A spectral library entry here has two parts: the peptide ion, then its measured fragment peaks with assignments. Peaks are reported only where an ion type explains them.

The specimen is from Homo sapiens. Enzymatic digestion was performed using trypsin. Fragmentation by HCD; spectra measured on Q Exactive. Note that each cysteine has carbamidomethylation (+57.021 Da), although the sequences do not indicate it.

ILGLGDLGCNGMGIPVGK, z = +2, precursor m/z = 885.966
129.101 / 13 y1-H2O
147.112 / 6 y1
186.123 / 10 y2-H2O
199.180 / 28 a2
204.133 / 29 y2
227.175 / 24 b2
228.133 / 9 internal GLG
254.148 / 8 internal PVG
284.196 / 32 b3
343.160 / 11 internal GLGD
382.246 / 7 y4-H2O
400.254 / 100 y4
551.316 / 9 b6-H2O
570.358 / 9 y6
758.427 / 12 y8
1089.514 / 19 y11
1202.592 / 9 y12
1241.555 / 6 b13-NH3
1374.633 / 10 y14
1544.747 / 8 y16
Match confidence: almost certain, 99%